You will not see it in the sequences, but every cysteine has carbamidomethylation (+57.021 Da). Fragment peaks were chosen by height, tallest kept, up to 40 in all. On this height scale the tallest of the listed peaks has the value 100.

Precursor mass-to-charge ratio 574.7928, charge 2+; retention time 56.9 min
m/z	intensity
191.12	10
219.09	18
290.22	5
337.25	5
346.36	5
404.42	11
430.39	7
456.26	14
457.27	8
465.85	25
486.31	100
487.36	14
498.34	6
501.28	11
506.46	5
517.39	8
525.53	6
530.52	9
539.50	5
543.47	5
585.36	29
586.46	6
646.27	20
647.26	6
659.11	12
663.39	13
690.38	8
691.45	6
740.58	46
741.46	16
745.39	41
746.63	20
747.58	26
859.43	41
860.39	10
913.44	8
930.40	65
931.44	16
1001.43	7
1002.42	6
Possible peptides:
- FAANCVPIEK (99%)
Modifications: only the fixed ones; Intensity explained: 67%; Measured neutral mass: 1147.571 Da; Order not shown by the fragments: P7-E9
Assigned peaks:
a2: 191.12
b2: 219.09
b3: 290.22
y7²⁺: 430.39
y8²⁺: 465.85
y4: 486.31
y4 iso1: 487.36
y9²⁺: 501.28
y5: 585.36
y5 iso1: 586.46
b6-NH3: 646.27
b6-NH3 iso1: 647.26
b6: 663.39
y6: 745.39
y7: 859.43
y7 iso1: 860.39
y8-NH3: 913.44
y8: 930.40
y8 iso1: 931.44
y9: 1001.43
b9: 1002.42

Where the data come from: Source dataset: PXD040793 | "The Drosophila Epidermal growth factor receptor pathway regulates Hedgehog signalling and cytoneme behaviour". The material is from Drosophila melanogaster. Sample details: material: whole larvae; genotype: act-Gal4, Gal80ts > UAS-Ihog-RFP; treatment: RFP-Trap pull-down of Ihog-RFP; time: 18 h transgene expression; extract: RFP-Trap immunoprecipitate. The proteins were cleaved with trypsin. Spectra from LTQ Orbitrap Velos, fragmentation method CID. Fragment masses are of low resolution, good to about 0.5 m/z.